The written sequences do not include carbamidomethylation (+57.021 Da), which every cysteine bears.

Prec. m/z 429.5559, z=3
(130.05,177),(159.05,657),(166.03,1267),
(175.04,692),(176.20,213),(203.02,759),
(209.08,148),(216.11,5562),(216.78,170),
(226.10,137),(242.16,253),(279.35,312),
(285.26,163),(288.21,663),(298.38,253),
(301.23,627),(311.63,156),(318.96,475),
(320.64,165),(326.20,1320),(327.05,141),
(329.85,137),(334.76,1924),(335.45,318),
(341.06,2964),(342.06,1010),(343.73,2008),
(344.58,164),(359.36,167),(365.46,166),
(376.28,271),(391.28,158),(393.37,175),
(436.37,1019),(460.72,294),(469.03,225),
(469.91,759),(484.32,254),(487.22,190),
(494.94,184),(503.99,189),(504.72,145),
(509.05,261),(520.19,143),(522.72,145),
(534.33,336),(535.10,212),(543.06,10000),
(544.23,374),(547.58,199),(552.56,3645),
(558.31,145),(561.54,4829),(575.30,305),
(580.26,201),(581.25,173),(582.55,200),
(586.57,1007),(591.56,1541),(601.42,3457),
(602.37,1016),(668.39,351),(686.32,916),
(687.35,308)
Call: DSFHAQPKPLF - firm, 99%
Modified residues: none
Formula: C61H87N15O16
Calculated monoisotopic mass: 1285.6455 Da
Intensity explained: 58%
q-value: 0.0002
Protein match: Probable mitochondrial import receptor subunit tom70 (tom70, O14217)
Species: Schizosaccharomyces pombe
Neutral mass: 1285.646 Da
Fragment ions:
y1+: 166.03
a2+: 175.04
b2+: 203.02
y5++: 301.23
b6-H2O++: 334.76
b6++: 343.73
y3+: 376.28
y9++: 543.06
b10-H2O++: 552.56
b10++: 561.54
y10++: 586.57
y5+: 601.42
y5+ 13C: 602.37
b6+: 686.32
b6+ 13C: 687.35

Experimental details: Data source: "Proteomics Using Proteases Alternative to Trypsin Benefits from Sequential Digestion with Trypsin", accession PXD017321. The sample comes from Schizosaccharomyces pombe OY26. Note that the data were acquired on LTQ Orbitrap Elite with CID fragmentation. Fragment m/z values are accurate only to about 0.5.